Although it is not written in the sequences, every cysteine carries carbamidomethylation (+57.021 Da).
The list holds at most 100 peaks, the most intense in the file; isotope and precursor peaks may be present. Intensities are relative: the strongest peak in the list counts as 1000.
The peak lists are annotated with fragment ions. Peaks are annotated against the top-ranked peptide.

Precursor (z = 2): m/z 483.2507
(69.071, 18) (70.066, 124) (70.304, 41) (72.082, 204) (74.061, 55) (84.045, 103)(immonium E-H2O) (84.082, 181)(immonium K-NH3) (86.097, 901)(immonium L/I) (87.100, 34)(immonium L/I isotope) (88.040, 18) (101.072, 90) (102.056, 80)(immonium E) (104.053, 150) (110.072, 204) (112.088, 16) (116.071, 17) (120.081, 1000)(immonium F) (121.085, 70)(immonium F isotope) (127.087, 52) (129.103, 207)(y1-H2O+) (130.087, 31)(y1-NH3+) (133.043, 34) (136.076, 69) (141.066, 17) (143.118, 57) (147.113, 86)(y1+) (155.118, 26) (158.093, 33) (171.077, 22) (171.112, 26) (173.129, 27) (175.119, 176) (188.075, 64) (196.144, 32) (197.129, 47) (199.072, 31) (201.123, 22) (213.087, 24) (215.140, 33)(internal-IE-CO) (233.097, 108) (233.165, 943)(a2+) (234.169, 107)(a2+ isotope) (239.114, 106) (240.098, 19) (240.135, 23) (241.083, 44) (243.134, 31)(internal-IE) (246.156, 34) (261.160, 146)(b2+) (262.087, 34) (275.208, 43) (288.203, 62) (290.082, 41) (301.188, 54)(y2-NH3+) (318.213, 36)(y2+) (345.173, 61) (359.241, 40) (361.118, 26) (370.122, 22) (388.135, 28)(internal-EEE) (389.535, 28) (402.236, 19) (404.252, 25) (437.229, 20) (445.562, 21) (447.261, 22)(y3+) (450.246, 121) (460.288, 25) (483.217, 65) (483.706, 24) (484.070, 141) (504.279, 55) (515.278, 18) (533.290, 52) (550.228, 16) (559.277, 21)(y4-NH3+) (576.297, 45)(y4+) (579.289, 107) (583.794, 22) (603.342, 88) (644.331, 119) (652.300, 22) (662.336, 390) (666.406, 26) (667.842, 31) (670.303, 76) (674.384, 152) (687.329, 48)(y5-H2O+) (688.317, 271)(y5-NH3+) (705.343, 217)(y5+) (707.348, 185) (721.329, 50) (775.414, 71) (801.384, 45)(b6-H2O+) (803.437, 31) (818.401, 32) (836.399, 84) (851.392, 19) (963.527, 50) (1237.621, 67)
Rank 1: FIEEEK[Carbamyl]K
ID confidence: favoured, 75%
Observed mass: 964.487 Da

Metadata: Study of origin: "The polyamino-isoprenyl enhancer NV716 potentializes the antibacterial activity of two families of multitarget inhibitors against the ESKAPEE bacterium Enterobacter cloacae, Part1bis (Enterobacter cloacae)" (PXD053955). Taxonomy: Enterobacter cloacae. Proteolytic enzyme: trypsin. Tandem mass spectra were obtained on Q Exactive Plus. The peak lists were processed by MaxQuant, which moves fragments of known charge to their 1+ m/z.